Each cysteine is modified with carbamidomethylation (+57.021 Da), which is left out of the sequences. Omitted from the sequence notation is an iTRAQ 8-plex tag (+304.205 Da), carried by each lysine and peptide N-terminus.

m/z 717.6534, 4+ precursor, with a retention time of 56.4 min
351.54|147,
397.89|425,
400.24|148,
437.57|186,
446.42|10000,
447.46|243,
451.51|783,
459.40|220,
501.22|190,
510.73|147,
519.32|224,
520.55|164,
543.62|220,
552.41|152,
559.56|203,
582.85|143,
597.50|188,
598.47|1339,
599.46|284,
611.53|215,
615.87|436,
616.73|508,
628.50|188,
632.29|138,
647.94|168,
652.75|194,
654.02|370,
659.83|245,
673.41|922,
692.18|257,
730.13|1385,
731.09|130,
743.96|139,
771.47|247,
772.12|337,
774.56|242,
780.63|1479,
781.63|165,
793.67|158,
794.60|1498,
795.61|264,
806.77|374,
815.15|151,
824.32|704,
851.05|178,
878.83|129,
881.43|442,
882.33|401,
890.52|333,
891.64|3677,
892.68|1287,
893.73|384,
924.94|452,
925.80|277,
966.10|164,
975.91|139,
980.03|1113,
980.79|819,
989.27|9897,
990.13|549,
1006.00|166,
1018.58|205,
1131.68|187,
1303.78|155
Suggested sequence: VSLERLDLDLTSDSQPPVFK
Reliability: 99%
Not ruled out: none found
Modifications: only the fixed ones; Formula: C114[13C]14H211N31[15N]2O40; Calculated mass: 2866.5901 Da; Precursor error: -2.0 ppm; Observed mass: 2866.584 Da; Order not fixed by the main ion series: V1-D7, D13-Q15, P17-V18
Identified fragments: 446.42: y5^2, 989.27: b15^2, 891.64: y5, 794.60: y4, 780.63: b11^2, 730.13: b10^2, 598.47: y2, 892.68: y5 13C, 980.03: b15-H2O^2, 673.41: b9^2, 451.51: y1, 824.32: b12^2, 615.87: b8^2, 397.89: y4^2, 599.46: y2 13C, 795.61: y4 13C, 611.53: y8^2, 559.56: b7^2

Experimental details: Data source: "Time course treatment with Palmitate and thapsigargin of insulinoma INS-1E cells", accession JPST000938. The sample was taken from Rattus rattus. Sample details: material: INS-1E insulinoma cells; strain: INS-1E. Proteolysis: trypsin. The measurements used LTQ Orbitrap Velos as the mass spectrometer and CID for fragmentation. Fragment masses are of low resolution, good to about 0.5 m/z.